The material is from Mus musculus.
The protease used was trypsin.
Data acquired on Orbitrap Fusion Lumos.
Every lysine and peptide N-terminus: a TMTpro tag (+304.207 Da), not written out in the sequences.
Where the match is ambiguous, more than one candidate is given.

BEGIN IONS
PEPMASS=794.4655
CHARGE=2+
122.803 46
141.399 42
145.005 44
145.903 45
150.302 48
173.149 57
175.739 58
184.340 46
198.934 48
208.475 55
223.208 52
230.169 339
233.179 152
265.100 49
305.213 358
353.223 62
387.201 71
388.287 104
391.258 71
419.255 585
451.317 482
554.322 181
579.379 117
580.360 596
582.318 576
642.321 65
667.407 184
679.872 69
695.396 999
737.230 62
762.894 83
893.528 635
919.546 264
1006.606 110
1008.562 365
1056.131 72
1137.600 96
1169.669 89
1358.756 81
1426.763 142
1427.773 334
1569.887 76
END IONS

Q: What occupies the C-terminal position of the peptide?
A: That is lysine (K).

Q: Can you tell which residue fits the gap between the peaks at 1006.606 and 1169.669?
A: A difference of 163.063 is observed; it matches tyrosine (Y), residue mass 163.063.

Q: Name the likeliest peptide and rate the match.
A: {"NYIVVDEK": 0.99}

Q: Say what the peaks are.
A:
451.317: y1
580.360: y2
1006.606: y6
1169.669: y7
419.255: b1
582.318: b2
695.396: b3
893.528: b5
1008.562: b6
1137.600: b7
391.258: a1
554.322: a2
667.407: a3
305.213: cleaved tag

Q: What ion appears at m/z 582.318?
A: The peak at m/z 582.318 is assigned to b2, which represents the first 2 residues (NY), charge 1+.

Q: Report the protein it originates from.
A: Unconventional myosin-XVIIIa (Myo18a, Q9JMH9), residues 1135 to 1142.